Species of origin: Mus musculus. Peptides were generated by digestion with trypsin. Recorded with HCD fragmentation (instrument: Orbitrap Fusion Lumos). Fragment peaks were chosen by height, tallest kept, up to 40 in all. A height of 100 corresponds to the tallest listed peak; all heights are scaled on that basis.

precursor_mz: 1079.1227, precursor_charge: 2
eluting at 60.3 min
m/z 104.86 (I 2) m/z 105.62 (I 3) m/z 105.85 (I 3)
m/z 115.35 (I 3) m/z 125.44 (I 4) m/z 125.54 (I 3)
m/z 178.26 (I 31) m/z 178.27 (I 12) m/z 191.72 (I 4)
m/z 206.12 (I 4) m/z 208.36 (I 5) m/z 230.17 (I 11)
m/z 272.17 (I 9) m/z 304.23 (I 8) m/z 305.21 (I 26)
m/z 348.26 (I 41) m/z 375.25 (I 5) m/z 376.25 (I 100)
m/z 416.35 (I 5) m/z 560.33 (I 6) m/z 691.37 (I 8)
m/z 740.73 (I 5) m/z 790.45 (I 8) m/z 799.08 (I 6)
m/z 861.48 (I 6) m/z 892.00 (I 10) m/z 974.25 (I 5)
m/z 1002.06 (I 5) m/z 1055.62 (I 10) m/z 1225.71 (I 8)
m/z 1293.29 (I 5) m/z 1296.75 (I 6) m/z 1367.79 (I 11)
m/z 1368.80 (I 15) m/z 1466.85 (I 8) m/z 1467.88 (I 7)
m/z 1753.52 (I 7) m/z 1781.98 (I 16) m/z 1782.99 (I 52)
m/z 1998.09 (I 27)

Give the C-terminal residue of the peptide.
Arginine, R.

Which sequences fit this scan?
[TMTpro]-APSMVAAAVTYSK[TMTpro]PR 99%

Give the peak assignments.
272.17 is y2 +PR, 1055.62 is y6, 1225.71 is y8 +AV, 1296.75 is y9 +A, 1367.79 is y10 +A, 1466.85 is y11 +V, 1781.98 is y14 +PSM, 376.25 is b1 +[TMTpro]-A, 560.33 is b3 +PS, 691.37 is b4 +M, 790.45 is b5 +V, 861.48 is b6 +A, 348.26 is a1, 305.21 is cleaved tag, 1368.80 is y10 M+1